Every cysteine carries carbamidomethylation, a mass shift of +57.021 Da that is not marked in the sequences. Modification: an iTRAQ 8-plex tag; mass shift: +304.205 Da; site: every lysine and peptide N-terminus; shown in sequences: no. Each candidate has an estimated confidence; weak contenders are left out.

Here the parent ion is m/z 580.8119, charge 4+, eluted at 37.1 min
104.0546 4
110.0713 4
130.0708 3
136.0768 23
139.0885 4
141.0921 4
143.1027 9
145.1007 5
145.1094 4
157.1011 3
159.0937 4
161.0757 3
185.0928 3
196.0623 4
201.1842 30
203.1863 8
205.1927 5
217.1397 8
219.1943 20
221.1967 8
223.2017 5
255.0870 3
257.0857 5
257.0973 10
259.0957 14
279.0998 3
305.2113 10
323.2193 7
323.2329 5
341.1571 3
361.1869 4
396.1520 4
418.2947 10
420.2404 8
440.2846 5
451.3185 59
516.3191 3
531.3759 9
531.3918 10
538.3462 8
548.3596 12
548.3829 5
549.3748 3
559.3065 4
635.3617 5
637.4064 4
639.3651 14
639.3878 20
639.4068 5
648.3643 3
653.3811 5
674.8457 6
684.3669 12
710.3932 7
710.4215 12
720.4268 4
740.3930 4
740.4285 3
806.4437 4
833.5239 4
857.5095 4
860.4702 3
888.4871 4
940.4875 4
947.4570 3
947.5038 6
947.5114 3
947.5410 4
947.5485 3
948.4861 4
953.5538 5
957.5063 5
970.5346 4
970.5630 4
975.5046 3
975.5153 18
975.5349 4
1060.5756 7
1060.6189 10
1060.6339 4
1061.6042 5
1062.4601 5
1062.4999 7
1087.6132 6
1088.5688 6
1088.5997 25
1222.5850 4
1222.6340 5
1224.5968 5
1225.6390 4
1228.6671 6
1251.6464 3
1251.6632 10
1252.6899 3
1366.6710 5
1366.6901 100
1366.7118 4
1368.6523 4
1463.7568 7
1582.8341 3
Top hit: DRPQSSIYDPFAGMK - 0.99
Formula: C89[13C]14H162N26[15N]2O30S; Calculated mass: 2319.2143 Da; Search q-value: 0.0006; Source protein: Phosphoinositide-3-kinase adaptor protein 1 (PIK3AP1, A0ABI7WY36); Position in protein: 625-639; Organism: Felis catus; Observed mass: 2319.218 Da; Residues the ladder does not order: R2-S5, G13-M14
Fragment assignments:
- 451.3185: y1
- 639.3878: y3
- 710.4215: y4
- 420.2404: b1
- 888.4871: b5
- 975.5153: b6
- 1088.5997: b7
- 1251.6632: b8
- 1366.6901: b9
- 1463.7568: b10
- 957.5063: b6-H2O
- 674.8457: b9-H2O++
- 104.0546: imm(M)
- 136.0768: imm(Y)
- 305.2113: tag ion

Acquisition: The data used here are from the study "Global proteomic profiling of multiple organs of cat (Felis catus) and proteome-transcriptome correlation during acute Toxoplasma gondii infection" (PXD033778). Organism of origin: Felis catus. Proteolysis: trypsin. Note that the instrument was TripleTOF 5600.